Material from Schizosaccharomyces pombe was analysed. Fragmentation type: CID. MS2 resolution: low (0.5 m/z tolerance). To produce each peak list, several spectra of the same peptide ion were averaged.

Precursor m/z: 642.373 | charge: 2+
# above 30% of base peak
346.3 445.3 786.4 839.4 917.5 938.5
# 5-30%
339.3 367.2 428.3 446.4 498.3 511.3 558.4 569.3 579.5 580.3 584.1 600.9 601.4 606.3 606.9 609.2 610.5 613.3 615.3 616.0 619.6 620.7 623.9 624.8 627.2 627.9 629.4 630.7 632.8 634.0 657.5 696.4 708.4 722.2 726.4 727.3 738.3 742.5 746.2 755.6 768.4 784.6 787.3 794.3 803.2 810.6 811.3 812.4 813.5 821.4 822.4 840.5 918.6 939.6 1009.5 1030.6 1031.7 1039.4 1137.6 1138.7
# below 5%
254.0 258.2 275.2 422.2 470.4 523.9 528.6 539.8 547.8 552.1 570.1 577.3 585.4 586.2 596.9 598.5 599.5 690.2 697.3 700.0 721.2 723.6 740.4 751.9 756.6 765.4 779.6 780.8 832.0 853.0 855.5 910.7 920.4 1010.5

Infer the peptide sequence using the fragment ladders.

With a charge of 2+, the precursor at m/z 642.373 amounts to 1282.731 Da as a neutral molecule.

Take water plus a proton (19.018) as the start and read the y series from the C-terminus:
y2 275.2: +256.2 = maybe K/Q + K/Q
y3 346.3: +71.1 = A
y4 445.3: +99.0 = V
y5 558.4: +113.1 = L/I
y6 657.5: +99.1 = V
y7 786.4: +128.9 = E
y8 917.5: +131.1 = M
y9 1030.6: +113.1 = L/I
The last y ion falls 253.1 short of MH+, which corresponds to maybe P + R; order not shown

b series read N-terminus first; origin at a proton (1.007):
b(n) 367.2: +366.2 = an unassigned stretch
b(n) 498.3: +131.1 = M
b(n) 627.2: +128.9 = E
b(n) 726.4: +99.2 = V
b(n) 839.4: +113.0 = L/I
b(n) 938.5: +99.1 = V
b(n) 1009.5: +71.0 = A
b(n) 1137.6: +128.1 = K/Q
Taking water and the last b ion from MH+ leaves 128.1 = K/Q

What the steps support is <253.1>LMEVLVA(K/Q)(K/Q); they leave the rest open. L = Leu or Ile.

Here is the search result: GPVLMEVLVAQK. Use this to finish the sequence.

GPV accounts for the 253.1 gap (calc. 253.143).
Its calculated mass is 1282.732 Da, and the precursor gives 1282.731.

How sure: firm
Assigned peaks:
275.2 → y2 +QK
346.3 → y3 +A
445.3 → y4 +V
558.4 → y5 +L
657.5 → y6 +V
786.4 → y7 +E
917.5 → y8 +M
1030.6 → y9 +L
367.2 → b4
498.3 → b5 +M
627.2 → b6 +E
726.4 → b7 +V
839.4 → b8 +L
938.5 → b9 +V
1009.5 → b10 +A
1137.6 → b11 +Q
708.4 → b7-H2O
821.4 → b8-H2O
339.3 → a4
446.4 → y4 isotope
727.3 → b7 isotope
787.3 → y7 isotope
822.4 → b8-H2O isotope
840.5 → b8 isotope
918.6 → y8 isotope
939.6 → b9 isotope
1010.5 → b10 isotope
1031.7 → y9 isotope
1138.7 → b11 isotope